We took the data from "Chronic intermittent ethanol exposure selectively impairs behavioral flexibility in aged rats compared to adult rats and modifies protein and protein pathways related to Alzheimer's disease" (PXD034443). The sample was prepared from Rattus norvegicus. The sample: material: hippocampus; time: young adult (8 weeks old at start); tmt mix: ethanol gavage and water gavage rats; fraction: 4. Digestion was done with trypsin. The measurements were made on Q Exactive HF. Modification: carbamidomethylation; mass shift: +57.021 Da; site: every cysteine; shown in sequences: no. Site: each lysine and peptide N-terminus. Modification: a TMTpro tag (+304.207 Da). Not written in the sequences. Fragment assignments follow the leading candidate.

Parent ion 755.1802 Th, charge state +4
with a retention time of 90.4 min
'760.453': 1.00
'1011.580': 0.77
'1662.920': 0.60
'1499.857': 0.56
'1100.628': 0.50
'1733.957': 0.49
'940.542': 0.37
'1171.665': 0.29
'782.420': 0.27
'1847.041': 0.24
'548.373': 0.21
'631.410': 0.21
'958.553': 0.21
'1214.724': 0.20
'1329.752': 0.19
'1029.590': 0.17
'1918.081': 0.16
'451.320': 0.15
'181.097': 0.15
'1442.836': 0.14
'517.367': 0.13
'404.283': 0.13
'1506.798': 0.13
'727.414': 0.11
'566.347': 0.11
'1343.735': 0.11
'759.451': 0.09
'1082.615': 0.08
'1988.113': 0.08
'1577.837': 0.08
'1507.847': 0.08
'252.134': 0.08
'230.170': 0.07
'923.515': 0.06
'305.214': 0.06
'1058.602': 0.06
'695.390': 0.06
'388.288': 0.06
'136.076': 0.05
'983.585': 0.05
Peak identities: 760.453: b4, 1011.580: b7-H2O, 1662.920: y9, 1499.857: y8, 1100.628: b8, 1733.957: y10, 940.542: b6-H2O, 1171.665: b9, 782.420: y4, 1847.041: y11, 631.410: b3, 958.553: b6, 1214.724: y5, 1329.752: y6, 1029.590: b7, 1918.081: y12, 451.320: y1, 1442.836: y7, 517.367: b2, 404.283: b1, 566.347: y2, 1082.615: b8-H2O, 305.214: whole tag, 695.390: y3, 136.076: imm. Y
Best hit: VINEPTAAALAYGLDKSEDK (prob. 0.99)
PTMs: only the fixed ones
Formula: C116[13C]21H224N26[15N]6O42
Monoisotopic mass: 3016.6903 Da
Error: +0.5 ppm
Matched intensity: 83%
Bonds covered: 18 of 19
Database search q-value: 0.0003
From protein: Stress-70 protein, mitochondrial (Hspa9, P48721)
Location: 219-238
Observed mass: 3016.692 Da